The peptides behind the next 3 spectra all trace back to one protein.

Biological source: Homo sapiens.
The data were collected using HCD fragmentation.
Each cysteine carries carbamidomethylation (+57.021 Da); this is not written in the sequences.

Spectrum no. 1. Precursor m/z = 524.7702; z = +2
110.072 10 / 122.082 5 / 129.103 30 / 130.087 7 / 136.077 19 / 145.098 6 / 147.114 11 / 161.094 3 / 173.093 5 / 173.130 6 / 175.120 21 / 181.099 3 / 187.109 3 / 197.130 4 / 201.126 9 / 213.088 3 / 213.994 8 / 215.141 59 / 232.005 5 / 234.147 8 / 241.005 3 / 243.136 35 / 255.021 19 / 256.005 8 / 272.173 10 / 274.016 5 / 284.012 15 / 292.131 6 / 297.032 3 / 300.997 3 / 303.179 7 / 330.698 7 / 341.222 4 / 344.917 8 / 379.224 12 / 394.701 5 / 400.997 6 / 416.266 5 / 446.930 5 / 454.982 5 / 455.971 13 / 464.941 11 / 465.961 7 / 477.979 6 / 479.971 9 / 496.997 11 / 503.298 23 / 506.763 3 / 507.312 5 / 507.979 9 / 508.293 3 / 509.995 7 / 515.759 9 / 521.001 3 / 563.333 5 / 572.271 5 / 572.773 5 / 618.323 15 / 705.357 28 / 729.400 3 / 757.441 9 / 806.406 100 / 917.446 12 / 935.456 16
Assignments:
173.130,SL-28 internal
175.120,y(1)
201.126,SL internal
215.141,a(2)
243.136,b(2)
303.179,y(2)
394.701,y(7)-18(2+)
416.266,y(3)
503.298,y(4)
618.323,y(5)
705.357,y(6)
806.406,y(7)
917.446,y(8)-18
935.456,y(8)
Best match: LETSDSLQR
Probability: 99%
Also possible: none

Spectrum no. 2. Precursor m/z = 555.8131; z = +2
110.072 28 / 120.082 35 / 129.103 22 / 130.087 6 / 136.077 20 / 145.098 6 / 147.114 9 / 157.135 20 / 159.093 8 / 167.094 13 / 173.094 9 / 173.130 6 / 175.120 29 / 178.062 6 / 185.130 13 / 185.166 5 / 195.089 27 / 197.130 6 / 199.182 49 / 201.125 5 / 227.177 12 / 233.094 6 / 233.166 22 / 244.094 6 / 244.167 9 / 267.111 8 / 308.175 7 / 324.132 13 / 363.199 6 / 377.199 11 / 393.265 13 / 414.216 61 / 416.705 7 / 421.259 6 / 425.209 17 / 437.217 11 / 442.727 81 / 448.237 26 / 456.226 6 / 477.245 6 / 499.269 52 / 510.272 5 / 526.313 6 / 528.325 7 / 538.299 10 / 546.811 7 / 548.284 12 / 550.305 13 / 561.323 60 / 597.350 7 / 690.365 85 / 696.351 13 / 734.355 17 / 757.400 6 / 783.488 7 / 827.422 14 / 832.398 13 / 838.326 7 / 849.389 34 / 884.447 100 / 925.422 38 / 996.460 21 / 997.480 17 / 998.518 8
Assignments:
110.072,immonium H
157.135,LA-28 internal
167.094,GH-28 internal
175.120,y(1)
185.130,LA internal
195.089,GH internal
199.182,a(2)
227.177,b(2)
267.111,HE internal
308.175,LGH internal
324.132,GHE internal
377.199,y(3)
393.265,a(4)
414.216,y(7)(2+)
421.259,b(4)
437.217,LGHE internal
442.727,y(8)(2+)
448.237,y(4)
499.269,y(9)(2+)
546.811,precursor-18(2+)
550.305,b(5)
561.323,y(5)
690.365,y(6)
827.422,y(7)
884.447,y(8)
Best match: ILGHELAAMR
Probability: 99%
Also possible: none

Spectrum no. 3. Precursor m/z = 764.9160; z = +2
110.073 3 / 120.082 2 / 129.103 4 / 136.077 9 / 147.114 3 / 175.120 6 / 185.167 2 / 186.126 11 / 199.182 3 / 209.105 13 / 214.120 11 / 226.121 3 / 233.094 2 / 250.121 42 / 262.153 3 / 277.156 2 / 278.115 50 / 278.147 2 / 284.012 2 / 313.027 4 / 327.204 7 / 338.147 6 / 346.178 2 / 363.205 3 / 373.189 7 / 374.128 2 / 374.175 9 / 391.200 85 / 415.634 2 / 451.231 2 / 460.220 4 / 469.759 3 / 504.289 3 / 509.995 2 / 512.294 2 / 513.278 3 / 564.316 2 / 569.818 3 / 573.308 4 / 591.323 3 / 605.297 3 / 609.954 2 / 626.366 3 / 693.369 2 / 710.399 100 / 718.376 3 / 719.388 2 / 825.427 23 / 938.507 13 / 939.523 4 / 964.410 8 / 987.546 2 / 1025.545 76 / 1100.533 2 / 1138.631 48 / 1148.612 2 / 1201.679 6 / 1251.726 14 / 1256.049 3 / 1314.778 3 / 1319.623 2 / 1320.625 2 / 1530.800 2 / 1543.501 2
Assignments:
110.073,immonium H
136.077,immonium Y
175.120,y(1)
250.121,a(2)
262.153,y(2)
277.156,YL internal
278.115,b(2)
363.205,a(3)
373.189,b(3)-18
374.175,b(3)-17
391.200,b(3)
469.759,y(8)(2+)
504.289,b(4)
512.294,y(4)
513.278,y(9)(2+)
569.818,y(10)(2+)
573.308,b(5)-18
591.323,b(5)
626.366,y(11)(2+)
693.369,y(6)-17
710.399,y(6)
825.427,y(7)
938.507,y(8)
1025.545,y(9)
1138.631,y(10)
1251.726,y(11)
Best match: NYLISLDPTHLSR
Probability: 99%
Also possible: none

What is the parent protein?
Tubby-related protein 2 (TULP2, O00295).

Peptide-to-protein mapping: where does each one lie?
ILGHELAAMR (12-21), LETSDSLQR (309-317), NYLISLDPTHLSR (332-344).

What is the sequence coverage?
The sequence coverage is 32 of 520 residues, equal to 6%.